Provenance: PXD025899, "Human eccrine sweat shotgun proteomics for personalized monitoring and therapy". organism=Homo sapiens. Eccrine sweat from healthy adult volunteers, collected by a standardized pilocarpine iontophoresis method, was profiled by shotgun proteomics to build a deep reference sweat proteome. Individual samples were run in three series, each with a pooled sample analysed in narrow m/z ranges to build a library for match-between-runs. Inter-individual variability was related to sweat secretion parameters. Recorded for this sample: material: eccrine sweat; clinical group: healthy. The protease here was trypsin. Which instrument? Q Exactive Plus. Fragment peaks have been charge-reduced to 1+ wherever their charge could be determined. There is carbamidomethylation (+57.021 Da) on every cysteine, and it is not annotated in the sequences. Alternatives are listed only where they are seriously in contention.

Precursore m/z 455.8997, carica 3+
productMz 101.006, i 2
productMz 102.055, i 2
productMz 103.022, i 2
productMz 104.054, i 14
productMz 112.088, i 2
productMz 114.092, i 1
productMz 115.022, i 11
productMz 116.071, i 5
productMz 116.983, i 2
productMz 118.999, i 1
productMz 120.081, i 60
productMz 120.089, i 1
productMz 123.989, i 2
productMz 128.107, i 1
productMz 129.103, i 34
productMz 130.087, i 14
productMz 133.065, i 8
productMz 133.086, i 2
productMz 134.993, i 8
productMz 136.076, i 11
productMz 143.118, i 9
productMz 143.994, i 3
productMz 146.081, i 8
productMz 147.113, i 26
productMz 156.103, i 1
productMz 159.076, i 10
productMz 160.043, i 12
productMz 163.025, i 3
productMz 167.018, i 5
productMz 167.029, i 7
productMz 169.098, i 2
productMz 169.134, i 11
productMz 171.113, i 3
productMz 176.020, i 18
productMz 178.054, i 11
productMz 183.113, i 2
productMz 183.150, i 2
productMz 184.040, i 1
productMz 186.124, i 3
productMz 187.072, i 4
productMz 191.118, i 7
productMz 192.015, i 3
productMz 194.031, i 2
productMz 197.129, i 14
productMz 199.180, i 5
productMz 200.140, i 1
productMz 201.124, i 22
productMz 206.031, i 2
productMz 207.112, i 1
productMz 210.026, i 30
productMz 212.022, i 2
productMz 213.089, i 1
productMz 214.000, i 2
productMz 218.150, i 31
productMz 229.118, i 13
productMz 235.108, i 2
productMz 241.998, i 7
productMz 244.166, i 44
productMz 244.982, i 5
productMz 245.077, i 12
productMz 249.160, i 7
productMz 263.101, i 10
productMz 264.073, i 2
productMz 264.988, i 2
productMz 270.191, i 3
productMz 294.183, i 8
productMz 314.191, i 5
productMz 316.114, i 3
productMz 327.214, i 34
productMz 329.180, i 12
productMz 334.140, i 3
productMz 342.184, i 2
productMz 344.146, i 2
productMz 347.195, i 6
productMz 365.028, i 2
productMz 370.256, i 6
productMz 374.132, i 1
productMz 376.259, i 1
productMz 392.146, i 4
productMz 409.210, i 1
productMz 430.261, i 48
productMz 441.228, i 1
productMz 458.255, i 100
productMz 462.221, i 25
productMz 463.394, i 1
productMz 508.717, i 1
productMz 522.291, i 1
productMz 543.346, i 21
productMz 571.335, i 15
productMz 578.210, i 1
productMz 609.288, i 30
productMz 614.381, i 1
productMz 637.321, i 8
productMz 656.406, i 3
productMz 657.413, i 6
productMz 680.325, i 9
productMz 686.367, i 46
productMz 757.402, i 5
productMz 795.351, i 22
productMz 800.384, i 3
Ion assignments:
147.113 y1
218.150 y2
347.195 y3
462.221 y4
609.288 y5
680.325 y6
795.351 y7
270.191 b2
327.214 b3
458.255 b4
571.335 b5
686.367 b6
757.402 b7
129.103 y1-H2O
130.087 y1-NH3
200.140 y2-H2O
201.124 y2-NH3
329.180 y3-H2O
441.228 b4-NH3
430.261 a4
543.346 a5
143.118 int. LG-CO
159.076 int. DA-CO
171.113 int. LG
187.072 int. DA
229.118 int. ID
235.108 int. FD-CO
245.077 int. DE
263.101 int. FD
316.114 int. DEA
334.140 int. DAF
374.132 int. FDE-H2O
392.146 int. FDE
102.055 immonium E
104.054 immonium M
112.088 immonium R-NH3
120.081 immonium F
Suggested sequence: RLGMIDAFDEAK [confident]
Molecular formula: C59H96N16O19S
Monoisotopic mass: 1364.6758 Da
Protein match: Serpin B8 (SERPINB8, P50452)
Species: Homo sapiens